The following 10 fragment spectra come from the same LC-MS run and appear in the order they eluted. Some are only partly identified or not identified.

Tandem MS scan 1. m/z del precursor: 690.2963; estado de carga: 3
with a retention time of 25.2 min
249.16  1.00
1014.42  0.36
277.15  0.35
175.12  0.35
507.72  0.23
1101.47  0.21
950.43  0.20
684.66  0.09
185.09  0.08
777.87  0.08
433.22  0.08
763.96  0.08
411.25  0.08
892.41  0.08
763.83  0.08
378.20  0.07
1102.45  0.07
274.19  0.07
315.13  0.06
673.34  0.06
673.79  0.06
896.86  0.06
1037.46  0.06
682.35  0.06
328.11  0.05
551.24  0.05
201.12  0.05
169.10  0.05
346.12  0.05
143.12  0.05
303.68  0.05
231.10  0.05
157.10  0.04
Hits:
1. YITTEDSGTSPDDM[Oxidation]EHVR (probable, 90%)
Modifications: oxidation on M14
Monoisotopic mass: 2067.8691 Da
Organism: Myxococcus xanthus
Order not shown by the fragments: Y1-I2, T4-D6, S7-T9, P11-E15
Peak assignments: internal SP-CO (157.10); y1 (175.12); internal SP (185.09); internal TE (231.10); a2 (249.16); y2 (274.19); b2 (277.15); internal PDD (328.11); internal TED (346.12); b3 (378.20); y3 (411.25); y8++ (507.72); y9++ (551.24); y12++ (673.79); y16++ (896.86); y8-CH4SO (950.43); y8 (1014.42); y9-CH4SO (1037.46); y9 (1101.47)

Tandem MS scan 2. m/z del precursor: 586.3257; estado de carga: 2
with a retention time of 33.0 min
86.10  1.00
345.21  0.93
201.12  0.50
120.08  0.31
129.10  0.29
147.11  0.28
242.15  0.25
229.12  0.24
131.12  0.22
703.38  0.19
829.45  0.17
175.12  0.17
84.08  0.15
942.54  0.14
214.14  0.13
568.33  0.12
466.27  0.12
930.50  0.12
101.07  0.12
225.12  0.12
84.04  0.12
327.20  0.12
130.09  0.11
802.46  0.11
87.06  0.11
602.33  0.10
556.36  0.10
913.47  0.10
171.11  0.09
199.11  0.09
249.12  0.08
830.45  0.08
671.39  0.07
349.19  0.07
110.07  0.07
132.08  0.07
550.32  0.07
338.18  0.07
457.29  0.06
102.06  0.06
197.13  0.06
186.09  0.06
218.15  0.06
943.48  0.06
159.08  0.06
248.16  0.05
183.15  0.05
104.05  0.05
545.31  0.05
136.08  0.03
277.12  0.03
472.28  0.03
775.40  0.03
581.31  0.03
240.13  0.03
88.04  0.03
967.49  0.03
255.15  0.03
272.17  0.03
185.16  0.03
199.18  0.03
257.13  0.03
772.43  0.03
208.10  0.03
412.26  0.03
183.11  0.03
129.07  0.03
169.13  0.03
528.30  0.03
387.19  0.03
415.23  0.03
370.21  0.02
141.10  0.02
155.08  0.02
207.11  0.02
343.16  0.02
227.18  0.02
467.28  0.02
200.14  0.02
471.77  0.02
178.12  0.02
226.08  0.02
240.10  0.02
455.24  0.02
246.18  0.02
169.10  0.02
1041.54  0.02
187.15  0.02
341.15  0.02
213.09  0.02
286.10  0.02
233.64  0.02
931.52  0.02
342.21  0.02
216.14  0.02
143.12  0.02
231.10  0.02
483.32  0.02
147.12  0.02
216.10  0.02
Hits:
1. LQQVTGPVMAK (probable, 90%)
Modifications: none
Monoisotopic mass: 1170.6431 Da
Organism: Myxococcus xanthus
Order not shown by the fragments: L1-Q2, P7-V8
Peak assignments: immonium Q-NH3 (84.04); immonium K-NH3 (84.08); immonium L/I (86.10); immonium Q (101.07); immonium M (104.05); y1-H2O (129.10); y1-NH3 (130.09); y1 (147.11); y2-H2O (200.14); y2-NH3 (201.12); y2 (218.15); b2-NH3 (225.12); b2 (242.15); y3 (349.19); b3 (370.21); y5 (545.31); y6 (602.33); y7 (703.38); y8 (802.46); y9 (930.50); y10-NH3 (1041.54)

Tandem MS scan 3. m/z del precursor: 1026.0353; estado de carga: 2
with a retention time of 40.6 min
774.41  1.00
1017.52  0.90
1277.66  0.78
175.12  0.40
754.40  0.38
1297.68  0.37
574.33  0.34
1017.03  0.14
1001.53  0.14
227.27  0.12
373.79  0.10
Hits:
1. RAQGVAGNPPITDAELQSAR (possible, 60%)
Peak assignments: y1 (175.12); y5 (574.33); b8 (754.40); y7 (774.41); parent-H2O++ (1017.03); parent-NH3++ (1017.52); b13 (1277.66); y12 (1297.68)

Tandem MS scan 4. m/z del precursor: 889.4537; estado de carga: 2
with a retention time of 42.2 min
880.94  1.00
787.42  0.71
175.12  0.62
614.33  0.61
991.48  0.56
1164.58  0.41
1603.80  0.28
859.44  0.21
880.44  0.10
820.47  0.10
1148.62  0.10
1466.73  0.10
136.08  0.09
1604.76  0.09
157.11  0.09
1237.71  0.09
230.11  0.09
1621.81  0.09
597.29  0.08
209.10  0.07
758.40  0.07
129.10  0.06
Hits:
1. RLQTDYVDLYQAHR (probable, 90%)
Modifications: none
Monoisotopic mass: 1776.8907 Da
Organism: Myxococcus xanthus
Order not shown by the fragments: L2-D5, Y6-D8, L9-A12
Peak assignments: immonium Y (136.08); y1-H2O (157.11); y1 (175.12); internal AH (209.10); internal QT (230.11); b5-NH3 (597.29); b5 (614.33); y6 (787.42); b7-NH3 (859.44); parent-H2O++ (880.44); parent-NH3++ (880.94); b8 (991.48); y9 (1164.58); b12 (1466.73); b13 (1603.80); y13-NH3 (1604.76); y13 (1621.81)

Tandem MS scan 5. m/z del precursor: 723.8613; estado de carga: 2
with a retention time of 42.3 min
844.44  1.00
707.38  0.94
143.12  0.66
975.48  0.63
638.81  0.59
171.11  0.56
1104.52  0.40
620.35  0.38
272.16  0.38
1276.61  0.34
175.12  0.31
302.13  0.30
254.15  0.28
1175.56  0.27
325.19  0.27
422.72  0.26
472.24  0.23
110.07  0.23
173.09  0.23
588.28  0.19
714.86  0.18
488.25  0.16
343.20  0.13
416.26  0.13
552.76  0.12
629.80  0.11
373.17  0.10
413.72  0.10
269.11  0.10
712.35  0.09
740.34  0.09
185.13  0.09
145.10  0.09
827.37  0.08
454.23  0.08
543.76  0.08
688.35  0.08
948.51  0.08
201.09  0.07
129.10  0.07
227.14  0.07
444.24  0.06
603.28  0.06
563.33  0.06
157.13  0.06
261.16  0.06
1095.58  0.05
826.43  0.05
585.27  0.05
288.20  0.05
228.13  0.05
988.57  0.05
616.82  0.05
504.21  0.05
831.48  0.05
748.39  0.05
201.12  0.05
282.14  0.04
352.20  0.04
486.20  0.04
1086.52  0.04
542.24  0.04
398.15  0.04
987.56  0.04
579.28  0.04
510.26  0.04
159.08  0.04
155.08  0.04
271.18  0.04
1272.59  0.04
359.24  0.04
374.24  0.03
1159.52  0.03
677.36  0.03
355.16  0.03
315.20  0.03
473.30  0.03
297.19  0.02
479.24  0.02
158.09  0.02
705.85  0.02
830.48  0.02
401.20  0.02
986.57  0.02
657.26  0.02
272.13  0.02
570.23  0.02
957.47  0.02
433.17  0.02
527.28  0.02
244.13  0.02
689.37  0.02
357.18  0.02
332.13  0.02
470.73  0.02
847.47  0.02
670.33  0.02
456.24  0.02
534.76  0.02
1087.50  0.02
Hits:
1. AVTAEMHSGFGALR (confident, 99%)
Modifications: none
Monoisotopic mass: 1445.7085 Da
Organism: Myxococcus xanthus
Order not shown by the fragments: none
Peak assignments: immonium H (110.07); a2 (143.12); internal TA-CO (145.10); internal TA-H2O (155.08); internal AL-CO (157.13); y1-NH3 (158.09); b2 (171.11); internal TA (173.09); y1 (175.12); internal AL (185.13); internal AE (201.09); internal VT (201.12); b3-H2O (254.15); internal MH (269.11); y2-NH3 (271.18); b3 (272.16); y2 (288.20); internal TAE (302.13); a4 (315.20); b4-H2O (325.19); internal AEM (332.13); b4 (343.20); y3 (359.24); internal EMH (398.15); internal VTAE (401.20); y8-H2O++ (413.72); y4 (416.26); y8++ (422.72); internal TAEM (433.17); a5 (444.24); b5-H2O (454.23); b5 (472.24); y9-H2O++ (479.24); y9++ (488.25); y10-H2O++ (543.76); y10++ (552.76); y5 (563.33); y11-H2O++ (579.28); b6-H2O (585.27); y11++ (588.28); b6 (603.28); y6 (620.35); y12-H2O++ (629.80); y12++ (638.81); y13++ (688.35); y7-H2O (689.37); y7 (707.38); a7 (712.35); parent-H2O++ (714.86); b7 (740.34); y8-H2O (826.43); b8 (827.37); y8 (844.44); y9-H2O (957.47); y9 (975.48); y10-H2O (1086.52); y10-NH3 (1087.50); y10 (1104.52); b12 (1159.52); y11 (1175.56); y12 (1276.61)

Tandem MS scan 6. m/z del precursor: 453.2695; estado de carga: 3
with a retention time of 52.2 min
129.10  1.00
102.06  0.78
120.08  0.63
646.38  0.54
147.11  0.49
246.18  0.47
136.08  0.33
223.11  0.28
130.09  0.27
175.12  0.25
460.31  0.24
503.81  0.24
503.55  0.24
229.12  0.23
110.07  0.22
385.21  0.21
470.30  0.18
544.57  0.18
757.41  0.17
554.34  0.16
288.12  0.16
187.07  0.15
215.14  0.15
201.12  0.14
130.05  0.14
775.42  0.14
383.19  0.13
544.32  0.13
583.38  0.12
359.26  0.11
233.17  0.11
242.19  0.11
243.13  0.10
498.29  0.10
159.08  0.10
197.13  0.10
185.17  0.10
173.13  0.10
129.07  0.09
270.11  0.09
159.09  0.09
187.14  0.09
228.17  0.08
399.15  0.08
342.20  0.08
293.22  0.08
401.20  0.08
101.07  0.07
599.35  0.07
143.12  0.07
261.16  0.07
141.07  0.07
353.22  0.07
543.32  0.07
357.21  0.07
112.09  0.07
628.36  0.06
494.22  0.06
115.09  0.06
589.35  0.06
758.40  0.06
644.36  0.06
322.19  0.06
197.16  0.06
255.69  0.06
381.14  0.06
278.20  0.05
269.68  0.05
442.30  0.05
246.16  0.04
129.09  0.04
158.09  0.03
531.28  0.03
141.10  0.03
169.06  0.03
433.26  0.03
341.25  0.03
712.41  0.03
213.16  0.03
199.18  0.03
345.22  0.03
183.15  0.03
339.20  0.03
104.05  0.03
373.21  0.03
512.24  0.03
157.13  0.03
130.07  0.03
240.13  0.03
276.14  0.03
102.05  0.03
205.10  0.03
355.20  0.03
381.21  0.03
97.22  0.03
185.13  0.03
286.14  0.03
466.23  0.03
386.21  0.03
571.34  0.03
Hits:
1. LKVELEGETIVK (confident, 99%)
Modifications: none
Monoisotopic mass: 1356.7864 Da
Organism: Myxococcus xanthus
Order not shown by the fragments: L1-K2
Peak assignments: immonium E (102.06); y1-H2O (129.10); y1-NH3 (130.09); y1 (147.11); y2-H2O (228.17); b2 (242.19); y2 (246.18); internal GET-H2O (270.11); internal GET (288.12); internal KVE-H2O (339.20); b3 (341.25); internal VEL (342.20); internal KVE (357.21); y3 (359.26); internal GETI (401.20); y4-H2O (442.30); y4 (460.31); b4 (470.30); y5-H2O (571.34); b5 (583.38); y5 (589.35); y6-H2O (628.36); y6 (646.38); y7-H2O (757.41); y7-NH3 (758.40); y7 (775.42)

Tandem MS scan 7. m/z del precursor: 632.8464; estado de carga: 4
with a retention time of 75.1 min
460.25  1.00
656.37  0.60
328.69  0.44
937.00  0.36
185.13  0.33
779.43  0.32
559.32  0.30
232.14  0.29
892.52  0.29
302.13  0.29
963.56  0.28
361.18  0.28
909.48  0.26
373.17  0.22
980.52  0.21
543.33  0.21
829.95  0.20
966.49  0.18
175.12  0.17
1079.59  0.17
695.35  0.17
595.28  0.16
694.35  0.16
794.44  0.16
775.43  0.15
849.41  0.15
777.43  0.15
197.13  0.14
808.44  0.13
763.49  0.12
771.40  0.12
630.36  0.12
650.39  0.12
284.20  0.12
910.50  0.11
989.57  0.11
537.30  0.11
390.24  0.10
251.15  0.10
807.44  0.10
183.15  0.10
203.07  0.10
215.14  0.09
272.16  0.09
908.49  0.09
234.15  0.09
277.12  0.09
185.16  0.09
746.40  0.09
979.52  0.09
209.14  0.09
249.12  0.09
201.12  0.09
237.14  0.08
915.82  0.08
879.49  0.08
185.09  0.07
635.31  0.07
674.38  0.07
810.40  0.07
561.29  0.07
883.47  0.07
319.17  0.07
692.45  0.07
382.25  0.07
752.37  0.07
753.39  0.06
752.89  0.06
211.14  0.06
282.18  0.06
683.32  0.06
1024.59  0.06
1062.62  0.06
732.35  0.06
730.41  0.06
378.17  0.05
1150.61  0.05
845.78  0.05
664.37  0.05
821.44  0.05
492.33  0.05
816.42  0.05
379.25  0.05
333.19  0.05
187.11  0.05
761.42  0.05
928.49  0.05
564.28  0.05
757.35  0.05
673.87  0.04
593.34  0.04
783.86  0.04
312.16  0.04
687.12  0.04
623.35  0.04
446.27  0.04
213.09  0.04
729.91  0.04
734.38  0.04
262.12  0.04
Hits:
1. KLHLSLAFNPSHLEAVDPVVEGR (confident, 99%)
Modifications: none
Monoisotopic mass: 2527.3547 Da
Organism: Myxococcus xanthus
Order not shown by the fragments: K1-H3, S5-L6, F8-N9, P10-E14
Peak assignments: y1 (175.12); y2 (232.14); internal VDP (312.16); y6++ (328.69); y3 (361.18); b3 (379.25); b7++ (382.25); y4 (460.25); b4 (492.33); y5 (559.32); internal PSHLE (564.28); y6 (656.37); b12-H2O++ (664.37); b6 (692.45); y13-H2O++ (695.35); y14++ (752.89); y7-H2O (753.39); b7 (763.49); y7 (771.40); b14++ (794.44); b15-NH3++ (821.44); b15++ (829.95); b16++ (879.49); b17-NH3++ (928.49); b17++ (937.00); b9 (1024.59)

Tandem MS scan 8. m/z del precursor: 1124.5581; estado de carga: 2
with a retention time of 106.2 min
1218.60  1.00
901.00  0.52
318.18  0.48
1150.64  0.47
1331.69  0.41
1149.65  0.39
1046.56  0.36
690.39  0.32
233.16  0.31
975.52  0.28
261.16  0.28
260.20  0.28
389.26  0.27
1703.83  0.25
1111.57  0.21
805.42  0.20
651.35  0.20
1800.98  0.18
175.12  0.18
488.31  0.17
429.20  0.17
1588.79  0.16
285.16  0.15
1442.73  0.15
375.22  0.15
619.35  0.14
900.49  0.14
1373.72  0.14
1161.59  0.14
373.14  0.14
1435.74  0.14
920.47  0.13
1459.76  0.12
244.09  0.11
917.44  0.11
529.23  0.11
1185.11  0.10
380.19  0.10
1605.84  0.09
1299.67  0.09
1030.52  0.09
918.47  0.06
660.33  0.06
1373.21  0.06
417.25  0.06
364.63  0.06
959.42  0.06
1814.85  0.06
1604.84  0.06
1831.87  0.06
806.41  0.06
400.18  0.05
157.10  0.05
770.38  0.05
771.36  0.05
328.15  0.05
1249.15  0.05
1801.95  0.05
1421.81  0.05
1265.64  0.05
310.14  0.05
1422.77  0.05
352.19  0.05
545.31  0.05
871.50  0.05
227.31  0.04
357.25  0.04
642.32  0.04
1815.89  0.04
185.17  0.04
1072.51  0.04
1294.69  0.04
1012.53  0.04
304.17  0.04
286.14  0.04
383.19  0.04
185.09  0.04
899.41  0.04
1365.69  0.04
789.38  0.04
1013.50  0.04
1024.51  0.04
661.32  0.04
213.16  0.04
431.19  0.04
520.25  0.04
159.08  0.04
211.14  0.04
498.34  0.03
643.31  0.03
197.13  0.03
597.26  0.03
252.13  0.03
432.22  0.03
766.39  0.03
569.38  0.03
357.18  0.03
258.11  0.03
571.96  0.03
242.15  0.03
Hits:
1. LFGVQDEQIGDAGLDAMLDLK (confident, 99%)
Modifications: none
Monoisotopic mass: 2247.1093 Da
Organism: Myxococcus xanthus
Order not shown by the fragments: L1-F2, G13-L14, L20-K21
Peak assignments: internal GV (157.10); a2 (233.16); internal QI (242.15); internal QD (244.09); internal EQ (258.11); y2 (260.20); b2 (261.16); internal GVQ (285.16); internal IGD (286.14); internal FGV (304.17); b3 (318.18); internal IGDA (357.18); internal QDE (373.14); y3 (375.22); a4 (389.26); internal GVQD (400.18); b4 (417.25); internal FGVQ (432.22); y4 (488.31); b5 (545.31); y5 (619.35); b6-H2O (642.32); b6-NH3 (643.31); b6 (660.33); y6 (690.39); b7-H2O (771.36); b7 (789.38); y7 (805.42); y8-H2O (900.49); b8 (917.44); y9 (975.52); b9-NH3 (1013.50); b9 (1030.52); y10 (1046.56); y11 (1161.59); y12 (1218.60); y13 (1331.69); y14-NH3 (1442.73); y14 (1459.76); y15 (1588.79); y16 (1703.83); y17-NH3 (1814.85); y17 (1831.87)

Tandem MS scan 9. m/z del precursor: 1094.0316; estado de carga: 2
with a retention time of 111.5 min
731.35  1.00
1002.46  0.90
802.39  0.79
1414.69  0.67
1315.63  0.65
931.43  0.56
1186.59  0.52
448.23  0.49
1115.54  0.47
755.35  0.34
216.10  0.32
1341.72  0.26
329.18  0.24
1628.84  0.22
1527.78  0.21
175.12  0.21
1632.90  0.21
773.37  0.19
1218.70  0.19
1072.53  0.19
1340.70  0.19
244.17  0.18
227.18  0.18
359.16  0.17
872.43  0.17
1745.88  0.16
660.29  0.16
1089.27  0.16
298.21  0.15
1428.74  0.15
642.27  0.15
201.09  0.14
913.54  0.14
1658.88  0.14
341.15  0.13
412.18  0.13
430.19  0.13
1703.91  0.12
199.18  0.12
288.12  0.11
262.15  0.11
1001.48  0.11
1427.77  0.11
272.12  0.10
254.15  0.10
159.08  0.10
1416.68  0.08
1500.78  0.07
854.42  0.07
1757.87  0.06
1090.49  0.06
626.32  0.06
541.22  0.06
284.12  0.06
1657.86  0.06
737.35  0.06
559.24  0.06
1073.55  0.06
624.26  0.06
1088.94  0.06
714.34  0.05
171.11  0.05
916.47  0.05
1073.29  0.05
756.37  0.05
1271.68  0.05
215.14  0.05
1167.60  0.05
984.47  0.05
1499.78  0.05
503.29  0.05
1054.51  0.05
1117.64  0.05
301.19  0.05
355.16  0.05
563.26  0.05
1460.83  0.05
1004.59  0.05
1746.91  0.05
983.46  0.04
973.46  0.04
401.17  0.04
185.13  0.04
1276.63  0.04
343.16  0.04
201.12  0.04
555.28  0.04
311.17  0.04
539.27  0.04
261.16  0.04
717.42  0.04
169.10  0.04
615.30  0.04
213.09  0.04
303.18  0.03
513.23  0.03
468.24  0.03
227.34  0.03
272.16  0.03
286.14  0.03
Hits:
1. SAEAAETLVEALAEAPADWSR (confident, 99%)
Modifications: none
Monoisotopic mass: 2186.0491 Da
Organism: Myxococcus xanthus
Order not shown by the fragments: S1-A2, P16-A17
Peak assignments: b2 (159.08); internal AP (169.10); y1 (175.12); internal AL (185.13); internal AE (201.09); internal TL (215.14); y2 (262.15); internal AEA (272.12); internal PAD (284.12); b3 (288.12); b4-H2O (341.15); internal AEAA (343.16); internal APAD (355.16); b4 (359.16); internal EAAE (401.17); b5-H2O (412.18); b5 (430.19); y3 (448.23); b6-H2O (541.22); b6 (559.24); y4 (563.26); b7-H2O (642.27); b7 (660.29); y6 (731.35); b8-H2O (755.35); b8 (773.37); y7 (802.39); b9-H2O (854.42); b9 (872.43); y8 (931.43); b10-H2O (983.46); b10-H2O M+1 (984.47); b10 (1001.48); y9 (1002.46); b11-H2O (1054.51); b11 (1072.53); y10 (1115.54); b12-H2O (1167.60); y11 (1186.59); y12 (1315.63); y13 (1414.69); y14 (1527.78); y15 (1628.84); y16 (1757.87)

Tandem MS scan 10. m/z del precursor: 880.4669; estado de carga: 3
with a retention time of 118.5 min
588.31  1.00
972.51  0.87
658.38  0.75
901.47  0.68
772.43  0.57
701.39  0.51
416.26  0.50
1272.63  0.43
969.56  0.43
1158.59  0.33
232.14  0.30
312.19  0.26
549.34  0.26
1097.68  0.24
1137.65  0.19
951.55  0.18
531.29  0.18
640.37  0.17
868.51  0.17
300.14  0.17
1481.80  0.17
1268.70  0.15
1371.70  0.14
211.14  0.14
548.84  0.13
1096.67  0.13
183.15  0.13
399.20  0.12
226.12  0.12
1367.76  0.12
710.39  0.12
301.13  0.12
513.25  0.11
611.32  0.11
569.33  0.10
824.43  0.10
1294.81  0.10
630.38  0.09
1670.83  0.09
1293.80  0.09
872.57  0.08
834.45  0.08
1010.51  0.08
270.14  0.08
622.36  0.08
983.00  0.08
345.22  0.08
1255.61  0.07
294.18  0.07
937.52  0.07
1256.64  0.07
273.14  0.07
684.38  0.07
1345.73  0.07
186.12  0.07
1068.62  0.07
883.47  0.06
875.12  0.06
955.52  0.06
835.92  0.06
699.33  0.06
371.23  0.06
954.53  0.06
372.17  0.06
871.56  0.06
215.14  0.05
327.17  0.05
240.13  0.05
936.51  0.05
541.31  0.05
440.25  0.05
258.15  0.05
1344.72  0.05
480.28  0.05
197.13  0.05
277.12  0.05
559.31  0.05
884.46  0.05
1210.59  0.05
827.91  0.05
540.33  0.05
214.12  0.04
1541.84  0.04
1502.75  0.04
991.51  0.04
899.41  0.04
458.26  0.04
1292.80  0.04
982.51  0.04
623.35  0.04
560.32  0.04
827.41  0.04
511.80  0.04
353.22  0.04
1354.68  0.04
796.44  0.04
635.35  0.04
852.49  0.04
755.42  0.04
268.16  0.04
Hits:
1. KELSTVPLTPAMVNWAEALGDAIGR (confident, 99%)
Modifications: none
Monoisotopic mass: 2638.3789 Da
Organism: Myxococcus xanthus
Order not shown by the fragments: K1-E2, P7-L8, P10-A11, G24-R25
Peak assignments: internal PL-CO (183.15); internal VN-CO (186.12); internal VP (197.13); internal PL (211.14); internal VN (214.12); internal LT (215.14); y2 (232.14); b2-H2O (240.13); b2 (258.15); internal TPA (270.14); internal NW-CO (273.14); internal PLT-H2O (294.18); internal PAM (300.14); internal NW (301.13); internal PLT (312.19); y3 (345.22); b3-H2O (353.22); b3 (371.23); internal NWA (372.17); internal PAMV (399.20); y4 (416.26); b4-H2O (440.25); b4 (458.26); internal PLTPA (480.28); internal PAMVN (513.25); y5 (531.29); b5 (559.31); b11-H2O++ (560.32); b11++ (569.33); y6 (588.31); internal PLTPAM (611.32); a6 (630.38); b6-H2O (640.37); b6 (658.38); b13++ (684.38); internal PAMVNW (699.33); y7 (701.39); y8 (772.43); y16-NH3++ (827.41); y16-NH3++ M+1 (827.91); b15++ (834.45); y16++ (835.92); b8 (868.51); y9-H2O (883.47); y9 (901.47); b9-H2O (951.55); b9 (969.56); y10 (972.51); y19-H2O++ (982.51); y19-NH3++ (983.00); y19++ (991.51); b11 (1137.65); y11 (1158.59); y12-NH3 (1255.61); b12 (1268.70); y12 (1272.63); y13-NH3 (1354.68); b13 (1367.76); y13 (1371.70); b14 (1481.80); y14 (1502.75); y16 (1670.83)
Probable co-eluting peptide: AGKPLSELASIFEPVPQTLVNVVVK/3 at m/z 879.17, with y8 (871.56); b10 (954.53); y10 (1096.67); y12 (1292.80)

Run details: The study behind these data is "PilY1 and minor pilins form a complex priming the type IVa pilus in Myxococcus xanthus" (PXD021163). Derived from Myxococcus xanthus DK 1622. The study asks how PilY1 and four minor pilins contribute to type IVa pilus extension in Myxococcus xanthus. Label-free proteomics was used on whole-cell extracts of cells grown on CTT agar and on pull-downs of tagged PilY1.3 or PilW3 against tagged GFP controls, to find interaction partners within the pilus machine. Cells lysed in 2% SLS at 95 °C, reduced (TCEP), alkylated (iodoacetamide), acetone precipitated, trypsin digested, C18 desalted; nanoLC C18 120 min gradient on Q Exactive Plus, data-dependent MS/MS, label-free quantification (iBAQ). Conditions of this sample: strain: DK1622 derivative. Digestion: trypsin.